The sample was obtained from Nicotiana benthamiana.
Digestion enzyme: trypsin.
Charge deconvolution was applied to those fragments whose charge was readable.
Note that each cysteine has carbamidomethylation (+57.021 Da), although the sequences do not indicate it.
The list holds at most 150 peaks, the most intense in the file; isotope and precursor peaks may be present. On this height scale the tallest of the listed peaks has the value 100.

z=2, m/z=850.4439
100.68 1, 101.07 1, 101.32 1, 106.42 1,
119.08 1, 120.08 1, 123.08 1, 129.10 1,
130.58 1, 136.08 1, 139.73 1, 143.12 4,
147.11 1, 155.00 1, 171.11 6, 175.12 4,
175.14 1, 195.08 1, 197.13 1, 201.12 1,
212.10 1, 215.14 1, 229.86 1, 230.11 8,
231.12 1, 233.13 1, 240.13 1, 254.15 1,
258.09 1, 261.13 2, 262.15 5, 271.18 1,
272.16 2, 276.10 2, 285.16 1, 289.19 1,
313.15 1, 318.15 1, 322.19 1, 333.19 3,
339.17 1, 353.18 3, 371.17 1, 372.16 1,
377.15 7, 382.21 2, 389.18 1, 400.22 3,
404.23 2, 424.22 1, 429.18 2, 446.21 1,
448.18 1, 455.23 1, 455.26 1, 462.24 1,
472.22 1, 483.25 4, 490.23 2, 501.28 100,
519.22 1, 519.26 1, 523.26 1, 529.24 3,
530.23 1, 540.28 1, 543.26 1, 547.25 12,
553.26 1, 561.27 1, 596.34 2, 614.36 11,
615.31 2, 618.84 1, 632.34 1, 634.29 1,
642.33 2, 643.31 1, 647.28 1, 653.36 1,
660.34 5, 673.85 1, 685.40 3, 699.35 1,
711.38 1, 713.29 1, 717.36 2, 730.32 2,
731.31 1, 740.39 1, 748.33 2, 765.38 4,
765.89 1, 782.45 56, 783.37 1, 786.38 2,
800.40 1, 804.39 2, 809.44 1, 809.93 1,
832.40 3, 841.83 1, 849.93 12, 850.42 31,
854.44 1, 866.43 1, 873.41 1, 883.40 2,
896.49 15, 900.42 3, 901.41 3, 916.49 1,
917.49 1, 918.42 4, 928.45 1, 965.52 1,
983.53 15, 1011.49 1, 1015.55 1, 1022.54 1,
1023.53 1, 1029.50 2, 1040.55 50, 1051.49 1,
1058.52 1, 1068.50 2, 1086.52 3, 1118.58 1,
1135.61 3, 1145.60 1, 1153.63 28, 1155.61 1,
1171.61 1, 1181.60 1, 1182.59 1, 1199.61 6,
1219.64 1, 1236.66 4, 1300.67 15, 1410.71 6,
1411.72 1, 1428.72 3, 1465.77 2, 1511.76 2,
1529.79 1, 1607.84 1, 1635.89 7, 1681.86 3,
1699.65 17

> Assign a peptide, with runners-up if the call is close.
{"AVTQM(ox)LGSNPALPAASR": "very high, 99%"}

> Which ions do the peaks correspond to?
imm. Q = 101.07, a2 = 143.12, b2 = 171.11, y1 = 175.12, internal-VT = 201.12, internal-NP = 212.10, internal-TQ = 230.11, internal-TQ isotope = 231.12, internal-M(ox)L-CO = 233.13, internal-PAA = 240.13, b3-H2O = 254.15, internal-M(ox)L = 261.13, y2 = 262.15, b3 = 272.16, internal-QM(ox) = 276.10, internal-M(ox)LG = 318.15, y3 = 333.19, internal-TQM(ox) = 377.15, b4-H2O = 382.21, internal-QM(ox)L = 389.18, b4 = 400.22, y4 = 404.23, internal-QM(ox)LG = 446.21, b5-CH4SO = 483.25, internal-TQM(ox)L = 490.23, y5 = 501.28, a5 = 519.26, b5-H2O = 529.24, b5-NH3 = 530.23, b5 = 547.25, b6-CH4SO = 596.34, y6 = 614.36, a6 = 632.34, b6-H2O = 642.33, b6-NH3 = 643.31, b7-CH4SO = 653.36, b6 = 660.34, y7 = 685.40, b7-H2O = 699.35, b7 = 717.36, b8-CH4SO = 740.39, y8 = 782.45, b8-H2O = 786.38, b8 = 804.39, b9-CH4SO = 854.44, y9 = 896.49, b9-H2O = 900.42, b9-NH3 = 901.41, y10-H2O = 965.52, y10 = 983.53, y11-H2O = 1022.54, y11 = 1040.55, b11 = 1086.52, y12-H2O = 1135.61, y12 = 1153.63, a12 = 1171.61, b12-H2O = 1181.60, b12-NH3 = 1182.59, b12 = 1199.61, y13-CH4SO = 1236.66, y13 = 1300.67, y14-H2O = 1410.71, y14-H2O isotope = 1411.72, y14 = 1428.72, y15-CH4SO = 1465.77, y15-H2O = 1511.76

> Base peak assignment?
The identity of the m/z 501.28 peak is y5: the last 5 residues (PAASR), charge 1+.

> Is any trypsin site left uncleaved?
None present.